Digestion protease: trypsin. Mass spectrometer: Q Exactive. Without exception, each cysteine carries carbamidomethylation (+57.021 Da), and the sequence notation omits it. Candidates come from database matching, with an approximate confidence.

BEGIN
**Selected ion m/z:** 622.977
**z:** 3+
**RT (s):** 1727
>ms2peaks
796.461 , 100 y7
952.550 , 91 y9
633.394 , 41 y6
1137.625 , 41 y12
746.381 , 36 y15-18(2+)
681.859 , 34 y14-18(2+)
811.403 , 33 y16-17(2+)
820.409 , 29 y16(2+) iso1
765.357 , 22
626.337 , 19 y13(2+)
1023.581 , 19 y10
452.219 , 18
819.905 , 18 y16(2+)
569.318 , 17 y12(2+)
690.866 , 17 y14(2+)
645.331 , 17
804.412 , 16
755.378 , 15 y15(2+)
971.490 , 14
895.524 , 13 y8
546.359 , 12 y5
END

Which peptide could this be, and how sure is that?
DLEEENGGAGVYSASLKK
P(correct): 99%

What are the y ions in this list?
y5, y6, y7, y8, y9, y10, y12, y13, y14, y15 and y16.

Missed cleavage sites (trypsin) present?
Cleavage was missed after K17, for a total of 1.

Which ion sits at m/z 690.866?
Ion y14(2+) is the peak at m/z 690.866: the last 14 residues (ENGGAGVYSASLKK), charge 2+.